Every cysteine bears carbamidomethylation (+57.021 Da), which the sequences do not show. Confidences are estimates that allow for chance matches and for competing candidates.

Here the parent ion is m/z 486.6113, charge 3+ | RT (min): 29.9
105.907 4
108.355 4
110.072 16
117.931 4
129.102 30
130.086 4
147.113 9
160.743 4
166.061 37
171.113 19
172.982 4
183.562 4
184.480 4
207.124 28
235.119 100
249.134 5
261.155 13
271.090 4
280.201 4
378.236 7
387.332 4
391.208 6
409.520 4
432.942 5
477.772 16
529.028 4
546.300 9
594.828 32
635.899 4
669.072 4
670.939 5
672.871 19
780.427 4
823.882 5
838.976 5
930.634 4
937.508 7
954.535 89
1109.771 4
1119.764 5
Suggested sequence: LGVPHPLQQNLNK
Confidence: 0.99
Other possibilities: nothing close
Mods: none; Theoretical neutral mass: 1456.8150 Da; Error: -2.0 ppm; Source protein: Uncharacterized protein (LOC100306653, C6T0B5); Protein positions: 70-82; Species: Glycine max; Order not shown by the fragments: P6-L11
Ion assignments: Imm-H = 110.072 | y1-H2O = 129.102 | y1-NH3 = 130.086 | y1 = 147.113 | b2 = 171.113 | internal-PH-CO = 207.124 | internal-PH = 235.119 | y2 = 261.155 | internal-GVPH = 391.208 | y8++ = 477.772 | y9++ = 546.300 | y10++ = 594.828 | y12++ = 672.871 | y8-NH3 = 937.508 | y8 = 954.535

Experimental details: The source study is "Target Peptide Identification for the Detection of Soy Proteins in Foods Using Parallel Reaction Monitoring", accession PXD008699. The sample was sourced from Glycine max. The digesting enzyme was trypsin. How were the spectra acquired? On Q Exactive, using HCD.